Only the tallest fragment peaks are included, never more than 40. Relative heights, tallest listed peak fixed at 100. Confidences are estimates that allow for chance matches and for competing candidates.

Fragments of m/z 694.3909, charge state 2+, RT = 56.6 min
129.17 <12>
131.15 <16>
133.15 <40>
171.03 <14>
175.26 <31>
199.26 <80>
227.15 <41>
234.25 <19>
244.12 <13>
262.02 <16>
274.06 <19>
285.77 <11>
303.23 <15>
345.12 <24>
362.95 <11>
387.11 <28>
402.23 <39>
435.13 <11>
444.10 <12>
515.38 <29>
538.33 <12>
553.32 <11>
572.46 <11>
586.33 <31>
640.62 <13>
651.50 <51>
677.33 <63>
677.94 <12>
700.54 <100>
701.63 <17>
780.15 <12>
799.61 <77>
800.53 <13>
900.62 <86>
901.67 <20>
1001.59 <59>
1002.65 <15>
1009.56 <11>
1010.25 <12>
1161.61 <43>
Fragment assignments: y1 = 175.26; y2 = 303.23; y3 = 402.23; y4 = 515.38; y5 = 586.33; y6 = 700.54; y7 = 799.61; y8 = 900.62; y9 = 1001.59; y10 = 1161.61; b2 = 227.15; b3 = 387.11; a2 = 199.26; y10-H2O 2+ or b5-NH3 = 572.46; y6 iso1 = 701.63; y7 iso1 = 800.53; y8 iso1 = 901.67; y9 iso1 = 1002.65
Best match: ILC[Carbamidomethyl]TTVNALVQR - 0.99
Modifications: carbamidomethylation on C3 | Matched intensity: 64% | Backbone bonds with an ion: 10 of 11 | From protein: Transcription-repair-coupling factor (mfd, A0AAX3WE50) | Residues: 139-150 | Protein's organism: Methylorubrum extorquens | Precursor neutral mass: 1386.767 Da | Residues whose order the peaks leave open: none

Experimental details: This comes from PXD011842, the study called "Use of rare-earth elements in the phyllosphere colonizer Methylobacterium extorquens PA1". The sample was obtained from Methylorubrum extorquens PA1. Sample details: strain: PA1; material: bacterial cells. Protease used: trypsin. Instrument = Orbitrap Fusion; fragmentation = HCD. Fragments were measured at unit resolution, so match them within 0.5 m/z.